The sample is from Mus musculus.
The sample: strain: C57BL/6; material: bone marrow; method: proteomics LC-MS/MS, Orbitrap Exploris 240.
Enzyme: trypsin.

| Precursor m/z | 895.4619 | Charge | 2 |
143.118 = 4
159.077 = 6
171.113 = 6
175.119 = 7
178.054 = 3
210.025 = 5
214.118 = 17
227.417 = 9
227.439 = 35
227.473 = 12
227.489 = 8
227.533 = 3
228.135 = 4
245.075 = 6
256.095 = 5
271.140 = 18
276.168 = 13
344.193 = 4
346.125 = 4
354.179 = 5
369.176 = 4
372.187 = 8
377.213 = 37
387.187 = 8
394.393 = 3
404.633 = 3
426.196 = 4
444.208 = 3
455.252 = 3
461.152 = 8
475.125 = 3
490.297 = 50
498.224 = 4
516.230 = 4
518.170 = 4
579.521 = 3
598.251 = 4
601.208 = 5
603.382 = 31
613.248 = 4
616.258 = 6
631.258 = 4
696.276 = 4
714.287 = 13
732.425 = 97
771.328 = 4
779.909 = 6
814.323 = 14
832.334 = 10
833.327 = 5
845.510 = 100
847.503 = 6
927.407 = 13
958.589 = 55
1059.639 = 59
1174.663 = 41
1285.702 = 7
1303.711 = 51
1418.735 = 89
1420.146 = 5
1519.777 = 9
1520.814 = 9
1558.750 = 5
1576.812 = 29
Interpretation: (carb)-GLGTDEDTLIEILTTR 80%; else another sequence or form 20%
Measured neutral mass: 1788.909 Da
Peak assignments:
y(1) 175.12
y(2) 276.17
y(3) 377.21
y(4) 490.30
y(5) 603.38
y(6) 732.43
y(7) 845.51
y(8) 958.59
y(9) 1059.64
y(10) 1174.66
y(11) 1303.71
y(12) 1418.74
y(13) 1519.78
y(14) 1576.81
b(2) 214.12
b(3) 271.14
b(4) 372.19
b(6) 616.26
b(8) 832.33
y(11)-H2O 1285.70
b(4)-H2O 354.18
b(6)-H2O 598.25
b(8)-H2O 814.32
b(9)-H2O 927.41
a(4) 344.19
internal LG-CO 143.12
internal GT 159.08
internal LG 171.11
internal DE 245.08
internal TDE 346.13
internal LGTD 387.19
internal TDED 461.15